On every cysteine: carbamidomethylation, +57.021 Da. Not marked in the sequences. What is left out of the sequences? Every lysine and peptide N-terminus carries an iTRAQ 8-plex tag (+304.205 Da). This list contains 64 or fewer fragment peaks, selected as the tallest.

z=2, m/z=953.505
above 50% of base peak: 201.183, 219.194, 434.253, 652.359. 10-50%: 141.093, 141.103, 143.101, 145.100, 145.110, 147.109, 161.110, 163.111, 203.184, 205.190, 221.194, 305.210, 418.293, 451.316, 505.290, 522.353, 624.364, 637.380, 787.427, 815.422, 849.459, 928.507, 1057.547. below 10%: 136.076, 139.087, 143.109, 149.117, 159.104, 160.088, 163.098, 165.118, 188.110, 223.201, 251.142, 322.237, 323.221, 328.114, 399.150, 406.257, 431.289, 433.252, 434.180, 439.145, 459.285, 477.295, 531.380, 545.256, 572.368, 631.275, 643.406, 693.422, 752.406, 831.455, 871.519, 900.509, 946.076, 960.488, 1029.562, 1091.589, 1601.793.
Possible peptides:
1. EAFYLEPDDAK (prob. 99%)
Modifications: only the fixed ones; Molecular formula: C73[13C]14H132N18[15N]2O27; Share of listed intensity explained: 51%; Cleavages seen: 10 of 10; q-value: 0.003; Source protein: Uncharacterized protein (MAE_37770, B0JPM5); Residues: 28-38; Taxon: Microcystis aeruginosa; Cleavage: one end was not made by the enzyme
Assignments:
136.076: imm Y
305.210: tag ion
328.114: int. PDD
399.150: int. PDDA
406.257: a1+
434.253: b1+
451.316: y1+
477.295: a2+
505.290: b2+
522.353: y2+
624.364: a3+
637.380: y3+
652.359: b3+
752.406: y4+
787.427: a4+
815.422: b4+
831.455: y5-H2O+
849.459: y5+
900.509: a5+
928.507: b5+
960.488: y6-H2O+
1057.547: b6+
1091.589: y7+

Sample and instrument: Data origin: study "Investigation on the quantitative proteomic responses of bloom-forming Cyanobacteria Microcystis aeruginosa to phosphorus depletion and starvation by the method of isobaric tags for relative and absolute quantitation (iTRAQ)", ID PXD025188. The analysed material came from Microcystis aeruginosa. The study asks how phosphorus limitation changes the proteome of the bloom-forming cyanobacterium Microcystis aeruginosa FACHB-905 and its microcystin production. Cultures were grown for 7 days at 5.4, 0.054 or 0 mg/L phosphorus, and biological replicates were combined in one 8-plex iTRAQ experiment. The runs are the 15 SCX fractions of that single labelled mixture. Sample conditions: strain: FACHB-905; material: cells; medium: BG-11 with varied phosphorus; time: 7 days; mixed conditions: phosphorus 5.4 mg/L (2 replicates), 0.054 mg/L (3 replicates), 0 mg/L (3 replicates); fraction: SCX fraction 5. The peptides result from digestion with trypsin. MS/MS on Q Exactive HF, fragmentation by HCD.